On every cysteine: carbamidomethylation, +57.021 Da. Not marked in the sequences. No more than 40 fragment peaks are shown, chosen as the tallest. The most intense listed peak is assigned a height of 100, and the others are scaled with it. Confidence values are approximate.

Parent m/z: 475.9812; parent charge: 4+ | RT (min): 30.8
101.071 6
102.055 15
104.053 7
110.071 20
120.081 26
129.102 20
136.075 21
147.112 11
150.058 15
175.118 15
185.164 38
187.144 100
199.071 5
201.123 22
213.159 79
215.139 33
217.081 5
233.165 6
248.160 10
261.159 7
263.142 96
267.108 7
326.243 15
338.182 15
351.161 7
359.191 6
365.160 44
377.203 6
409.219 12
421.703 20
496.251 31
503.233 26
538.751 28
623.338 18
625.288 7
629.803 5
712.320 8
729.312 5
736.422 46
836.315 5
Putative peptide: HEMPPHIYAISESAYR
Assignment confidence: very strong
Modifications: none
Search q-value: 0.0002
Protein match: Myosin-10 (MYH10, P35580)
Residues: 148-163
Measured neutral mass: 1899.896 Da
Order not shown by the fragments: H1-E2, M3-H6
Peak assignments:
b6^2 365.160
y4 496.251
b9^2 538.751
b8^2 503.233
imm Y 136.075
imm H 110.071
b7^2 421.703
y1 175.118
imm E 102.055
y2 338.182
y3 409.219
y6 712.320
b2 267.108
y5 625.288
imm M 104.053
b6 729.312
b11-H2O^2 629.803

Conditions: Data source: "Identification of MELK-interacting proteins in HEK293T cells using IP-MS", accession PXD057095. The material is from Homo sapiens. Recorded for this sample: strain: HEK293T; material: cell lysate; extract: anti-FLAG immunoprecipitate, 3×FLAG peptide eluate; time: 48 h after transfection. Digest: trypsin. Spectra from Q Exactive HF, fragmentation method HCD.